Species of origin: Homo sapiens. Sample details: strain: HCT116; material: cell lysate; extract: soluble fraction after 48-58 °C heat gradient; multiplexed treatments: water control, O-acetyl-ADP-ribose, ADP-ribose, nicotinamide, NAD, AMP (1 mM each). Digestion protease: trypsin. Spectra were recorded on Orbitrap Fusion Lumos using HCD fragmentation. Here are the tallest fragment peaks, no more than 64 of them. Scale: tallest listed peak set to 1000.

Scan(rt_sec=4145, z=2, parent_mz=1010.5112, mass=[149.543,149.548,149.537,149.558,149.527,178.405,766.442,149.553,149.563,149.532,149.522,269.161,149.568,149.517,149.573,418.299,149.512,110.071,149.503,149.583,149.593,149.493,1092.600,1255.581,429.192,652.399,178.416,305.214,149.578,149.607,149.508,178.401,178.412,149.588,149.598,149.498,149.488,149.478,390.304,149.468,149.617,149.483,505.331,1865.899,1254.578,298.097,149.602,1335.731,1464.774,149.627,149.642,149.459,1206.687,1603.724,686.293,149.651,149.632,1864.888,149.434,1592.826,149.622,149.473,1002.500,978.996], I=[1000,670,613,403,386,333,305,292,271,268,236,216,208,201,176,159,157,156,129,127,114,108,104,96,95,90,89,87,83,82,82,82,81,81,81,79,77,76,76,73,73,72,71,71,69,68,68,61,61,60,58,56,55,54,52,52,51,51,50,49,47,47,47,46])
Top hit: [+304.2071]-LSFNPTQLEEQC[+57.0215]HI (0.90)
Mods: a TMTpro tag on the N-terminus and carbamidomethylation on C12
Precursor error: +1.1 ppm
Share of listed intensity explained: 17%
Bond coverage: 8 of 13
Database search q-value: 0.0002
Source protein: Beta-lactoglobulin (LGB, P02754)
Species: Bos taurus
Observed mass: 2019.008 Da
Stretches of unproven order: P5-Q7, L8-E9, E10-Q11, H13-I14
Fragment assignments: 110.071 (Imm-H) | 269.161 (y(2)) | 305.214 (whole tag) | 390.304 (a(1)) | 418.299 (b(1)) | 429.192 (y(3)) | 505.331 (b(2)) | 652.399 (b(3)) | 686.293 (y(5)) | 766.442 (b(4)) | 1092.600 (b(7)) | 1254.578 (y(10)) | 1255.581 (y(10) M+1)